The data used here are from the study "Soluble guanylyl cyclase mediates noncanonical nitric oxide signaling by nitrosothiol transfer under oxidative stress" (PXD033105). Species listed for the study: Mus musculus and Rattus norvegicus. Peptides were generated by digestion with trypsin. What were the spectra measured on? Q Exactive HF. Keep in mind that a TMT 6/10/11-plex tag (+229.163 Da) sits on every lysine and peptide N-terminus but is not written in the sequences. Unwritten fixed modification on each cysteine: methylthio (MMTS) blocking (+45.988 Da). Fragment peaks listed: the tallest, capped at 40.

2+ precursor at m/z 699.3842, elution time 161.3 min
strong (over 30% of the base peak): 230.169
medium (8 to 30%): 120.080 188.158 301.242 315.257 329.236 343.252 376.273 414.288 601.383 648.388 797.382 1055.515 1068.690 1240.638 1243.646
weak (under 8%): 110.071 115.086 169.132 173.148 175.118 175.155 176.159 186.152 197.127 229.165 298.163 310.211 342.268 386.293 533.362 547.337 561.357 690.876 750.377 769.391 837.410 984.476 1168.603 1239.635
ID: IAFSCPQK
Conf.: secure
Other possibilities: -
PTMs: only the fixed ones | Chemical formula: C57[13C]8H106N12[15N]2O15S2 | Cleavages seen: 6 of 7 | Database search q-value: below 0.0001 | Observed mass: 1396.754 Da | Residues whose order the peaks leave open: P6-Q7
Assigned peaks: intact tag (230.169) | b1 (343.252) | b2 (414.288) | y3 (601.383) | a1 (315.257) | y7 (1055.515) | y1 (376.273) | b4 (648.388) | b5 (797.382) | immonium F (120.080) | y5 (837.410) | y6 (984.476) | b3 (561.357) | y4 (750.377) | a3 (533.362) | a2 (386.293) | precursor-NH3 2+ (690.876) | a5 (769.391)